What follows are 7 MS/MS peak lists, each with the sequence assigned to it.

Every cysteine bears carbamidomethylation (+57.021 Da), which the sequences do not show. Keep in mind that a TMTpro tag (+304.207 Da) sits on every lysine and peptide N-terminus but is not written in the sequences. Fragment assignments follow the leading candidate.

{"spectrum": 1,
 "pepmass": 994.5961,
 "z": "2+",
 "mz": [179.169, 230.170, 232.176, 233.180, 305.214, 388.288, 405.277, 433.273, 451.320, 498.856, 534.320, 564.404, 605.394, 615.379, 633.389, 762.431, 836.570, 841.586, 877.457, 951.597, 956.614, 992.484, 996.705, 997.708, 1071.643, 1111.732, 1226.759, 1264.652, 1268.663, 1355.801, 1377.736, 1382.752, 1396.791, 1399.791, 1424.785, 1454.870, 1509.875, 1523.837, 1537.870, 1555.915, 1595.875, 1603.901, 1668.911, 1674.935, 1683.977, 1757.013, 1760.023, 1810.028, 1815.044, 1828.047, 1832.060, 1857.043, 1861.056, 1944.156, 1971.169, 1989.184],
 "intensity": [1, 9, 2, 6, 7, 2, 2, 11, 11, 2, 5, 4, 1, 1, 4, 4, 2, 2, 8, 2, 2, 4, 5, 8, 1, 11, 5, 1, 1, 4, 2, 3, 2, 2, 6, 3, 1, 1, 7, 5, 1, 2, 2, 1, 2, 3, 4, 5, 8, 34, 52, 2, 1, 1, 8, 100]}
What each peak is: y1 +K (451.320) | y2 +L (564.404) | y3 +K (996.705) | y4 +D (1111.732) | y5 +D (1226.759) | y6 +E (1355.801) | y7 +V (1454.870) | y8 +T (1555.915) | b1 +Q (433.273) | b2 +T (534.320) | b3 +V (633.389) | b4 +E (762.431) | b5 +D (877.457) | b6 +D (992.484) | b7 +K (1424.785) | b8 +L (1537.870) | b3-H2O (615.379) | a1 (405.277) | a3 (605.394) | a7 (1396.791) | a8 (1509.875) | tag ion (305.214)
Plausible peptides:
* QTVEDDKLK | almost certain, 99%
Bond coverage: 8 of 8

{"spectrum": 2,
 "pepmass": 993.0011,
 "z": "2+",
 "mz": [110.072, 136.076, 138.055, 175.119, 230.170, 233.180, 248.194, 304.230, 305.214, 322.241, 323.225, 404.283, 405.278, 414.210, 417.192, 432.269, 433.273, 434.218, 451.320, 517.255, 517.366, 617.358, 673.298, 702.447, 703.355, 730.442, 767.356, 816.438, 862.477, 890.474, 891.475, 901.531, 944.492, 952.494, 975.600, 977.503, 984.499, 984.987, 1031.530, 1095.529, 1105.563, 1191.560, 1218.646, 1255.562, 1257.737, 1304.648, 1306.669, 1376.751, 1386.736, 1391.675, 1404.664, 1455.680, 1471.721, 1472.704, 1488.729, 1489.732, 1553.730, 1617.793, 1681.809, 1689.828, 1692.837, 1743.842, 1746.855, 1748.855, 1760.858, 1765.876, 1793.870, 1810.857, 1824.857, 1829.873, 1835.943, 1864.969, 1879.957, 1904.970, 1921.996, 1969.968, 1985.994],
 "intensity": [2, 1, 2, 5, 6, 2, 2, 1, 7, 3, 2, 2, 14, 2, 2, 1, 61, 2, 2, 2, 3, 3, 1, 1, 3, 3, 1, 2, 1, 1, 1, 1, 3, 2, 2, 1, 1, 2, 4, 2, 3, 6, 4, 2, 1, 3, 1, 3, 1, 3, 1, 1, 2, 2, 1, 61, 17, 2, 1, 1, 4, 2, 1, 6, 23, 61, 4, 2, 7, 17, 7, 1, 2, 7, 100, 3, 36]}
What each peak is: y1 +R (175.119) | y3 +QM (434.218) | y6 +SVM(+15.99) (767.356) | y9 +SQL (1095.529) | y10 +C (1255.562) | y12 +SL (1455.680) | b1 +Q (433.273) | b3 +PS (617.358) | b4 +L (730.442) | b5 +C (890.474) | b6 +S (977.503) | b7 +Q (1105.563) | b8 +L (1218.646) | y3-NH3 (417.192) | y4-CH4SO (517.255) | y6-CH4SO (703.355) | y7-CH4SO (816.438) | y9-CH4SO (1031.530) | y10-CH4SO (1191.560) | y11-CH4SO (1304.648) | y12-CH4SO (1391.675) | y13-CH4SO (1488.729) | b10-H2O (1386.736) | b13-NH3 (1793.870) | a1 (405.278) | a4 (702.447) | a5 (862.477) | int(PSLCSQ) (673.298) | tag ion (305.214)
Plausible peptides:
* QPSLCSQLSVM(+15.99)QMR | almost certain, 99%
Bond coverage: 10 of 13

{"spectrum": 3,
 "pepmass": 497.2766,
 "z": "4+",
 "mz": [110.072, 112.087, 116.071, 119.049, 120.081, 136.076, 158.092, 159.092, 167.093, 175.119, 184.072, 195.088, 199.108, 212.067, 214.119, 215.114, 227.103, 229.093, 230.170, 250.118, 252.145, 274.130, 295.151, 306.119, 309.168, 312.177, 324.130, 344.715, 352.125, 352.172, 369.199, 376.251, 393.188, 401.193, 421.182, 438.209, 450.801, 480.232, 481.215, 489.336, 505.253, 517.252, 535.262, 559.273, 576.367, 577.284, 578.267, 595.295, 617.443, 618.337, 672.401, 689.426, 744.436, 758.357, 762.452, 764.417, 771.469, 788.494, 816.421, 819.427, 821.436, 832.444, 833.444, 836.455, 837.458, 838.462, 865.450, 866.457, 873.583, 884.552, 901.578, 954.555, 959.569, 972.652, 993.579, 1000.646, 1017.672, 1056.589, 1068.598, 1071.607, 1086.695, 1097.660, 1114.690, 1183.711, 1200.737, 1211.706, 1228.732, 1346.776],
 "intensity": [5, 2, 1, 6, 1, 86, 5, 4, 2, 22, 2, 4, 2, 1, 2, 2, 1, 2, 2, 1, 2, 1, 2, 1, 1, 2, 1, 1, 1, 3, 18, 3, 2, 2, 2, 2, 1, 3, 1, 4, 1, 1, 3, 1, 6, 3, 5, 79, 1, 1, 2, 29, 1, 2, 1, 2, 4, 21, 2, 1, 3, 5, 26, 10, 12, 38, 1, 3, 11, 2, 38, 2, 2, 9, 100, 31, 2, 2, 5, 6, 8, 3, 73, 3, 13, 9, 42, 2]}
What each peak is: y1 +R (175.119) | y2 +H (312.177) | y3 +G (369.199) | y5 +PE (595.295) | y6 +Y (758.357) | b3 +RID (689.426) | b4 +V (788.494) | b5 +I (901.578) | b6 +V (1000.646) | b7 +N (1114.690) | b8 +N (1228.732) | y1-NH3 (158.092) | y2-NH3 (295.151) | y3-NH3 (352.172) | y4-H2O (480.232) | y4-NH3 (481.215) | y5-H2O (577.284) | y5-NH3 (578.267) | b3-NH3 (672.401) | b4-NH3 (771.469) | b5-NH3 (884.552) | b7-NH3 (1097.660) | b8-NH3 (1211.706) | a5 (873.583) | a6 (972.652) | a7 (1086.695) | a8 (1200.737) | int(GH-CO) (167.093) | int(GH) (195.088) | int(PE-CO) (199.108) | int(VN) (214.119) | int(PE) (227.103) | int(NN) (229.093) | int(EGH-H2O) (306.119) | int(EGH) (324.130) | int(PEGH) (421.182) | Imm-H (110.072) | Imm-R-NH3 (112.087) | Imm-Y (136.076)
Plausible peptides:
* RIDVIVNNYPEGHR | almost certain, 99%
Bond coverage: 10 of 13

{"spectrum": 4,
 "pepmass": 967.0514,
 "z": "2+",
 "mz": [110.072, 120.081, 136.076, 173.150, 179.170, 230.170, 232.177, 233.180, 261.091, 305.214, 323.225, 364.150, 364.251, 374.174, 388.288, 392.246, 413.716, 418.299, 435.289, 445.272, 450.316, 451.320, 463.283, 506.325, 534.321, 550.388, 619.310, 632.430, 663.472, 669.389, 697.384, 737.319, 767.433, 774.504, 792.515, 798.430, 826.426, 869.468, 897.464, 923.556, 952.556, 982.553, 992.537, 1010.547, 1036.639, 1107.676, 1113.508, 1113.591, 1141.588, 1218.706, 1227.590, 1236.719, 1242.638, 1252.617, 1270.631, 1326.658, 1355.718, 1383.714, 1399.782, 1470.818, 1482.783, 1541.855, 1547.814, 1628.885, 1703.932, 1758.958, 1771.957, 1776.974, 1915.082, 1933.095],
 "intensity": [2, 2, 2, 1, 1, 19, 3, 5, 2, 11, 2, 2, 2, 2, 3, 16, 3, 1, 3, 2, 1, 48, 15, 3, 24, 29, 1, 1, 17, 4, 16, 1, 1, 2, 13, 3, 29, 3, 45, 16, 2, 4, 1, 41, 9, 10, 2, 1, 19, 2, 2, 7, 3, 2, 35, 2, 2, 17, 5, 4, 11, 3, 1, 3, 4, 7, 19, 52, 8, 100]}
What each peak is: y1 +K (451.320) | y2 +V (550.388) | y3 +I (663.472) | y4 +E (792.515) | y5 +M (923.556) | y6 +L (1036.639) | y7 +A (1107.676) | y8 +E (1236.719) | y9 +Y (1399.782) | y10 +A (1470.818) | y11 +A (1541.855) | b1 +S (392.246) | b2 +A (463.283) | b3 +A (534.321) | b4 +Y (697.384) | b5 +E (826.426) | b6 +A (897.464) | b7 +L (1010.547) | b8 +M (1141.588) | b9 +E (1270.631) | b10 +I (1383.714) | b11 +V (1482.783) | y4-H2O (774.504) | y8-H2O (1218.706) | b2-H2O (445.272) | b7-H2O (992.537) | b9-H2O (1252.617) | a1 (364.251) | a2 (435.289) | a3 (506.325) | a4 (669.389) | a5 (798.430) | a6 (869.468) | a7 (982.553) | a8 (1113.591) | a9 (1242.638) | a10 (1355.718) | parent (1933.095) | int(ME) (261.091) | int(AYE) (364.150) | int(LME) (374.174) | Imm-Y (136.076) | tag ion (305.214)
Plausible peptides:
* SAAYEALMEIVK | almost certain, 99%
Bond coverage: 11 of 11

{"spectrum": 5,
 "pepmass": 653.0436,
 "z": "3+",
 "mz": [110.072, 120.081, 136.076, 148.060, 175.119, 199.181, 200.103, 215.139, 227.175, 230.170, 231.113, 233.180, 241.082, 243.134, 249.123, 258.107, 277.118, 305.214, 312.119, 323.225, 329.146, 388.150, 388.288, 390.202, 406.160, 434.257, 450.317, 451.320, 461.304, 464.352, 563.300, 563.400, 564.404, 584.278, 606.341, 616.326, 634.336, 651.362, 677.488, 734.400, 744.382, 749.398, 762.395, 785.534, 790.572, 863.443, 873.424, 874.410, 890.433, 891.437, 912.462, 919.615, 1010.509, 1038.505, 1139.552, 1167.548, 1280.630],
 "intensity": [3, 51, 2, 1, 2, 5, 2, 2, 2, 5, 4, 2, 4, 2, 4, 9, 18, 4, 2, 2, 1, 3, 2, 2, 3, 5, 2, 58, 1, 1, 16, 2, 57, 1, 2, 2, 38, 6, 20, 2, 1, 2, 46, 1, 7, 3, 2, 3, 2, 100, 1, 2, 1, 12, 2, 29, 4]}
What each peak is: y1 +K (451.320) | y2 +I (564.404) | y3 +L (677.488) | y4 +L (790.572) | y5 +E (919.615) | b1 +E (434.257) | b2 +E (563.300) | b3 +A (634.336) | b4 +Q (762.395) | b5 +E (891.437) | b6 +F (1038.505) | b7 +E (1167.548) | b8 +L (1280.630) | b3-H2O (616.326) | b4-H2O (744.382) | b5-H2O (873.424) | b5-NH3 (874.410) | a3 (606.341) | a4 (734.400) | a5 (863.443) | a6 (1010.509) | a7 (1139.552) | int(LL-CO) (199.181) | int(AQ) (200.103) | int(EL-CO) (215.139) | int(LL) (227.175) | int(EL) (243.134) | int(EF-CO) (249.123) | int(QE) (258.107) | int(EF) (277.118) | int(EAQ) (329.146) | int(EFE-H2O) (388.150) | int(FEL) (390.202) | int(EFE) (406.160) | Imm-F (120.081) | tag ion (305.214)
Plausible peptides:
* EEAQEFELLIK | almost certain, 99%
Bond coverage: 10 of 10

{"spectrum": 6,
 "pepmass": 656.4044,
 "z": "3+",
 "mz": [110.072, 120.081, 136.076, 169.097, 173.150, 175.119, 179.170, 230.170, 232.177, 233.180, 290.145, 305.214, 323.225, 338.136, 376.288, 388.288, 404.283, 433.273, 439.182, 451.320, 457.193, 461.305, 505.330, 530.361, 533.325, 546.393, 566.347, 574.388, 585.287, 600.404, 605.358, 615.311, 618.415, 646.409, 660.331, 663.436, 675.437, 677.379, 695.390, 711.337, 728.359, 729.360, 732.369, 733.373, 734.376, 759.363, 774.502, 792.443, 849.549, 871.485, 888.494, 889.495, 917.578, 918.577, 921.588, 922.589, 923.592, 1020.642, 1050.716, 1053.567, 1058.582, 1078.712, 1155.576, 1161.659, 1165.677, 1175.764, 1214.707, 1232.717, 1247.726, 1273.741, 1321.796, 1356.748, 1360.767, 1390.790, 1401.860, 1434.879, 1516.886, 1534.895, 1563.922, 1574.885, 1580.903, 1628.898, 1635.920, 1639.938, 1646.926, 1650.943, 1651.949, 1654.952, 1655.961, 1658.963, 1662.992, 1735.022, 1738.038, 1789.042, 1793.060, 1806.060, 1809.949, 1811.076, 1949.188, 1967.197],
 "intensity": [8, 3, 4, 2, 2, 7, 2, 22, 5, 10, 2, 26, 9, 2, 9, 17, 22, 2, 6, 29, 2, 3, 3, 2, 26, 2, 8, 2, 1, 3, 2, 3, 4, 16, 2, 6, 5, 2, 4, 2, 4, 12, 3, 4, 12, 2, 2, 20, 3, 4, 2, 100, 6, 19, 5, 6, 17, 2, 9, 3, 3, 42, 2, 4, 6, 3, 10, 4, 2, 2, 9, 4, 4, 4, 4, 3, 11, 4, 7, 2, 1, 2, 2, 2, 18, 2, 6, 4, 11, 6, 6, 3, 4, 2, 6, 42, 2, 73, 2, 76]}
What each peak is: y1 +K (451.320) | y2 +D (566.347) | y3 +E (695.390) | y4 +P (792.443) | y5 +P (889.495) | y6 +K (1321.796) | y7 +I (1434.879) | y8 +E (1563.922) | b1 +V (404.283) | b2 +E (533.325) | b3 +I (646.409) | b4 +K (1078.712) | b5 +P (1175.764) | b7 +PE (1401.860) | b8 +D (1516.886) | y3-H2O (677.379) | y5-H2O (871.485) | a1 (376.288) | a2 (505.330) | a3 (618.415) | a4 (1050.716) | parent (1967.197) | int(PPED) (439.182) | int(EIK) (675.437) | tag ion (305.214)
Plausible peptides:
* VEIKPPEDK | almost certain, 99%
Bond coverage: 8 of 8

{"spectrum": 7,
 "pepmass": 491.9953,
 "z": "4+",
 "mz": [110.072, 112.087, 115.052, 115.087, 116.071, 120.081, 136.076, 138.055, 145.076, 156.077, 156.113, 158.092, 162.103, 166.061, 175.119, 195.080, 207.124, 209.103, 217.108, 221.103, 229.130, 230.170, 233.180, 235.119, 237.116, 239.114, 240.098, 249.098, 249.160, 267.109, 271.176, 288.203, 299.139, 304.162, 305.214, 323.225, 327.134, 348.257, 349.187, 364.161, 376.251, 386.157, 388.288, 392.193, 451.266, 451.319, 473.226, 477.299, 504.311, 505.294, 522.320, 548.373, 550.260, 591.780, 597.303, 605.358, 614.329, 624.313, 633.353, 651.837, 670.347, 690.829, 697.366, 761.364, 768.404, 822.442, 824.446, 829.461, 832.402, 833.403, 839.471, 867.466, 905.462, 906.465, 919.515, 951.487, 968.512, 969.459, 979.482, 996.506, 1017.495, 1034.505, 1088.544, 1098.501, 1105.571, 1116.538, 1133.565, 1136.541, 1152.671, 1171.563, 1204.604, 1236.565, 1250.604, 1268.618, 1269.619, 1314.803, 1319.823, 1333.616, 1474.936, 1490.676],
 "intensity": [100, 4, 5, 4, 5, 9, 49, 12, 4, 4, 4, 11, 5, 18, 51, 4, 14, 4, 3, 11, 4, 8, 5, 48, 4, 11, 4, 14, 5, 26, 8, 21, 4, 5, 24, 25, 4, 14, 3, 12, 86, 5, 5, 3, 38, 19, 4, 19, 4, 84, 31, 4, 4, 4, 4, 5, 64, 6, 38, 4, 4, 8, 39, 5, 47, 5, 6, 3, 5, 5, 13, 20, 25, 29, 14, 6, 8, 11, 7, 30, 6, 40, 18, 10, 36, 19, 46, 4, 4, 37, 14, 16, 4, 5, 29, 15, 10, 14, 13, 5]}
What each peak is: y1 +R (175.119) | y2 +L (288.203) | y3 +Y (451.266) | y4 +Y (614.329) | y5 +M(+15.99) (761.364) | y6 +A (832.402) | y7 +H (969.459) | y8 +E (1098.501) | b1 +A (376.251) | b2 +E (505.294) | b3 +Q (633.353) | b5 +PH (867.466) | b6 +E (996.506) | b7 +H (1133.565) | b8 +A (1204.604) | y1-NH3 (158.092) | y2-NH3 (271.176) | y4-NH3 (597.303) | y5-CH4SO (697.366) | y6-CH4SO (768.404) | y7-CH4SO (905.462) | y8-CH4SO (1034.505) | y9-CH4SO (1171.563) | y10-CH4SO (1268.618) | b6-NH3 (979.482) | b7-NH3 (1116.538) | b9-H2O (1333.616) | a1 (348.257) | a2 (477.299) | a3 (605.358) | a5 (839.471) | a6 (968.512) | a7 (1105.571) | int(PH-CO) (207.124) | int(HA) (209.103) | int(PH) (235.119) | int(HE-CO) (239.114) | int(HE-H2O) (249.098) | int(HE) (267.109) | int(YY-CO) (299.139) | int(YY) (327.134) | int(PHE) (364.161) | Imm-H (110.072) | Imm-R-NH3 (112.087) | Imm-Y (136.076) | tag ion (305.214)
Plausible peptides:
* AEQPHEHAM(+15.99)YYLR | almost certain, 99%
Bond coverage: 11 of 12

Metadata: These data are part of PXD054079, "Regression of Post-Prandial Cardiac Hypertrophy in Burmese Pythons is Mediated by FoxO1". Sample: Python bivittatus. enzyme=trypsin. Instrument | Q Exactive HF-X. Processing: isotope clusters collapsed and converted to charge 1; other peaks left as measured.